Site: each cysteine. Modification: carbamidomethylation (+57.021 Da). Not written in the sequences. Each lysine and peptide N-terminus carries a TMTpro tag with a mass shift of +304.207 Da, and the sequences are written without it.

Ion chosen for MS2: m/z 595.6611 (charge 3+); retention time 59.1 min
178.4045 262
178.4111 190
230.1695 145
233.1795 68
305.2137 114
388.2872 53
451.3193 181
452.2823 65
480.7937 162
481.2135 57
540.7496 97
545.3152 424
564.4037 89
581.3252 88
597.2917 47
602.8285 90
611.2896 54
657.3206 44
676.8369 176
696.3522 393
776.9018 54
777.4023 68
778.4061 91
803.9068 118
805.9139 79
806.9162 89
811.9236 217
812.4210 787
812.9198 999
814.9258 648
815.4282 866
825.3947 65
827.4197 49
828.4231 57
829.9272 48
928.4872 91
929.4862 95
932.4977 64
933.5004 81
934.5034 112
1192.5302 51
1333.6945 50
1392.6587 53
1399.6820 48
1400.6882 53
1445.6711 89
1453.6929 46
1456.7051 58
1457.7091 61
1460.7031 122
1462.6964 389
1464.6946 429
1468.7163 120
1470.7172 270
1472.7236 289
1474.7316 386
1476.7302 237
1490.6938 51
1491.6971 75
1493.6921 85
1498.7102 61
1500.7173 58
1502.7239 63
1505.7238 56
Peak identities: none made
Suggested sequence: no peptide assigned

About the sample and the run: The sample was prepared from Homo sapiens. Digestion enzyme: trypsin. Instrument and fragmentation method: Orbitrap Fusion Lumos, HCD.